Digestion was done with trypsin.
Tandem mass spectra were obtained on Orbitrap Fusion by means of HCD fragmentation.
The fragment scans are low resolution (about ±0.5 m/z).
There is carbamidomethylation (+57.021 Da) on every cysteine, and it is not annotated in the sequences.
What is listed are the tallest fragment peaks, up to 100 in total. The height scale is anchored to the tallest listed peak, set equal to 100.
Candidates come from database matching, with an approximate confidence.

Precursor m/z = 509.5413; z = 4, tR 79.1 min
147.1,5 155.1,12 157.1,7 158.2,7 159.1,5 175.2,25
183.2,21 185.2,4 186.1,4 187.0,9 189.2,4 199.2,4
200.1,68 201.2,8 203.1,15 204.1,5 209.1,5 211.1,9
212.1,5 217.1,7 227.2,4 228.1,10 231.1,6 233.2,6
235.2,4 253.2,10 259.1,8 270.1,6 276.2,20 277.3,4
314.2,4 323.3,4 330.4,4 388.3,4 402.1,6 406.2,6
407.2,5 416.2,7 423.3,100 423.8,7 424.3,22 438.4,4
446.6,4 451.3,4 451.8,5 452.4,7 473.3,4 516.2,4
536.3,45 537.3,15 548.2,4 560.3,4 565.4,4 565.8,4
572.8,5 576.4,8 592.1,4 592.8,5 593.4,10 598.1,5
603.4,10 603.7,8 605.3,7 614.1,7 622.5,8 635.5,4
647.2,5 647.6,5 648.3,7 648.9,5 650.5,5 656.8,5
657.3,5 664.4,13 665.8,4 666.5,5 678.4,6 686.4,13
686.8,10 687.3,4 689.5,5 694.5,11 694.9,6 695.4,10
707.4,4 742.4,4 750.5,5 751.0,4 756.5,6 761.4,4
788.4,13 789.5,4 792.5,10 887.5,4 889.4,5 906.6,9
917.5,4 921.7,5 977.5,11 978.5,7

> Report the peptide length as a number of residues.
Number of residues: 17.

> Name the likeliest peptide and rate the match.
NLIRPILTHANQQIFTR [confident, 99%]

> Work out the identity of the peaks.
- y_1, 175.2
- y_2, 276.2
- y_3, 423.3
- y_4, 536.3
- y_5, 664.4
- y_6, 792.5
- y_7, 906.6
- y_8, 977.5
- y_15+++, 603.4
- b_2, 228.1
- b_6, 707.4
- b_12++, 686.4
- b_13++, 750.5
- b_2-NH3, 211.1
- b_3-H2O, 323.3
- b_5-H2O, 576.4
- b_6-H2O, 689.5
- a_2, 200.1
- y_4 iso1, 537.3
- y_8 iso1, 978.5